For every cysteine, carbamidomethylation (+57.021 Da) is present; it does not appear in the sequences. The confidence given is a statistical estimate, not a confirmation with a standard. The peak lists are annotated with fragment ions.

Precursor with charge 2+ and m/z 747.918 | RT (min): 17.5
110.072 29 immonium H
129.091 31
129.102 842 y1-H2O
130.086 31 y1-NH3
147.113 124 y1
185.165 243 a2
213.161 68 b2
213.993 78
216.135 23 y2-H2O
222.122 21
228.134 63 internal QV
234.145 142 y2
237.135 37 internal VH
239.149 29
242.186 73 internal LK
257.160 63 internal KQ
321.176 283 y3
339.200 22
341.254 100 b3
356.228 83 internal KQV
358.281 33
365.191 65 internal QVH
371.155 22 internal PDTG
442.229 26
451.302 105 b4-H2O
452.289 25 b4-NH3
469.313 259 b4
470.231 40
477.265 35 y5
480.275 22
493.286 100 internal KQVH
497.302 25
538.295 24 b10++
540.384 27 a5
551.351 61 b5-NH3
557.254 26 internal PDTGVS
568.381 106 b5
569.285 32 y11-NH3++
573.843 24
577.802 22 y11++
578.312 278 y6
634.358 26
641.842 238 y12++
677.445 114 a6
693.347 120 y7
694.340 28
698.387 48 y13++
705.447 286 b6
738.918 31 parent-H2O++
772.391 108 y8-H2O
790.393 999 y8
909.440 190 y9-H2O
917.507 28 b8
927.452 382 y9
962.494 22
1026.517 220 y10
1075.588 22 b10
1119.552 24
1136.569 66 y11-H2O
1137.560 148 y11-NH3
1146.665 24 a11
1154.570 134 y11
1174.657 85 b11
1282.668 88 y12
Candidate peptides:
1. VLKQVHPDTGVSSK: 0.99
Molecular formula: C65H111N19O21; Monoisotopic mass: 1493.8202 Da; Intensity explained: 94%; Neutral mass: 1493.821 Da; Order taken from the database: none

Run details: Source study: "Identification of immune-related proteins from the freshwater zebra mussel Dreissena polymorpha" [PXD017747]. The sample was taken from Dreissena polymorpha. The study looks for immune proteins of the zebra mussel Dreissena polymorpha by exposing pooled hemolymph ex vivo for 4 h to the protozoan Cryptosporidium parvum or to RNA poly I:C (a virus mimic), against unexposed controls. Hemocytes and plasma were analysed separately by label-free shotgun proteomics, with five replicates per condition and compartment. Digestion was done with trypsin. Instrument: Q Exactive HF.